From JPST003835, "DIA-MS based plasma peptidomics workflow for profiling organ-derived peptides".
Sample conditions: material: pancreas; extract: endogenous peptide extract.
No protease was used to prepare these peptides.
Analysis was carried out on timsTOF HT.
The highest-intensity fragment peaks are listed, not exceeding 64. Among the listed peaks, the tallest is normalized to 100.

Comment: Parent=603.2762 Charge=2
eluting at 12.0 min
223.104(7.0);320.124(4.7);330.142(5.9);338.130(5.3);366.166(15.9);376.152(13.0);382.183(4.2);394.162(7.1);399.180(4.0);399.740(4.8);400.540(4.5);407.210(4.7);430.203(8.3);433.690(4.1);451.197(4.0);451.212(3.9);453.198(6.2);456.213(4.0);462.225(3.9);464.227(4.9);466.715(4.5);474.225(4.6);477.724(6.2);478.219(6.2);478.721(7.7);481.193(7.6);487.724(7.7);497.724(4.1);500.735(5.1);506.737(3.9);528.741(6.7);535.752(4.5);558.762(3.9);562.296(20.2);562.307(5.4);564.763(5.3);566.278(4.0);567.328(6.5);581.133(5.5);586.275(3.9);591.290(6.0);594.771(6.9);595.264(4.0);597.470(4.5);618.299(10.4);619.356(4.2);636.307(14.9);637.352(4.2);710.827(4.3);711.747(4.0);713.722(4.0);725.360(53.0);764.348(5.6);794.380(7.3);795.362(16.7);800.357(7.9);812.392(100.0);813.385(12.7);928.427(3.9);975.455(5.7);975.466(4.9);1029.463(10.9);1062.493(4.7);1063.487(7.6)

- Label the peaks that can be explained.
  562.296	y(5)
725.360	y(6) +Y
812.392	y(7) +S
975.455	y(8) +Y
1062.493	y(9) +S
394.162	b(3) +(+42.01)-TSY
481.193	b(4) +S
800.357	b(6) +YR
928.427	b(7) +Q
1029.463	b(8) +T
794.380	y(7)-18
795.362	y(7)-17
376.152	b(3)-18
366.166	a(3)
453.198	a(4)
594.771	p-17^2+

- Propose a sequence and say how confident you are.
  (+42.01)-TSYSYRQTSA (0.99)

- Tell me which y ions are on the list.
  y5, y6, y7, y8 and y9.

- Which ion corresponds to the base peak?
  m/z 812.392 represents y(7), namely the last 7 residues (SYRQTSA), charge 1+.